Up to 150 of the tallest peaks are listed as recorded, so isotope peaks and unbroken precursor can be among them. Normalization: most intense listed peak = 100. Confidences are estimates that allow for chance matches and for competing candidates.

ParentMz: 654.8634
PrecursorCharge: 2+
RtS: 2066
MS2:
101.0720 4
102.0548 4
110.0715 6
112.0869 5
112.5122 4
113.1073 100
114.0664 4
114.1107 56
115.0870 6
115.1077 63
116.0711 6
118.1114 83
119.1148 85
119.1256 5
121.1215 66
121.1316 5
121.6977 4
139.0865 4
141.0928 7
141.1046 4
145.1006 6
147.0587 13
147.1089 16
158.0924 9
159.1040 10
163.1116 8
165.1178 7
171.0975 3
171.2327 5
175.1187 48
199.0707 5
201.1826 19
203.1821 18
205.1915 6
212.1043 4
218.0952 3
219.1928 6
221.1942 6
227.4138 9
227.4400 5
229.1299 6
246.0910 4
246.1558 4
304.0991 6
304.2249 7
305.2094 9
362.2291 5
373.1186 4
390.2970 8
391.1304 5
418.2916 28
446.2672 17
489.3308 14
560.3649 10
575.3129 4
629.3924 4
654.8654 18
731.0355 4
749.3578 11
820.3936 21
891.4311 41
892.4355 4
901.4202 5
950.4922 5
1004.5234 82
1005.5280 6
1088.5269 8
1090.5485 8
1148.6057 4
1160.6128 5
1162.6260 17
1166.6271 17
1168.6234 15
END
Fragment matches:
  175.1187 y1
  246.1558 y2
  446.2672 y4
  575.3129 y5
  749.3578 y6
  820.3936 y7
  891.4311 y8
  418.2916 b1
  489.3308 b2
  560.3649 b3
  950.4922 b6
  158.0924 y1-NH3
  229.1299 y2-NH3
  390.2970 a1
  654.8654 precursor++
  102.0548 E immonium
  112.0869 R-NH3 immonium
  305.2094 whole tag
  113.1073 tag reporter
  114.1107 tag reporter
  115.1077 tag reporter
  118.1114 tag reporter
  119.1148 tag reporter
  121.1215 tag reporter
  892.4355 y8 isotope
Matches:
  (+304.21)-LAAC(+71.04)ESLAR - highly likely
Precursor error: -4.0 ppm | Matched intensity: 63% | Bonds covered: 8 of 8 | Observed mass: 1307.712 Da | Residues whose order the peaks leave open: none

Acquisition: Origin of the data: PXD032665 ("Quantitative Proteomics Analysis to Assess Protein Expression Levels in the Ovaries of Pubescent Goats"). Source species: Capra hircus. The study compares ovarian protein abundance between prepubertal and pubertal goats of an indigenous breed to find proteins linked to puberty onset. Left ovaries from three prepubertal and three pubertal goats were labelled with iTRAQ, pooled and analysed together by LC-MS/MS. Recorded for this sample: strain: Anhui white goat; material: ovary; itraq mix: prepubertal and pubertal ovaries. Proteins were cut into peptides with trypsin. Note that the instrument was Q Exactive HF.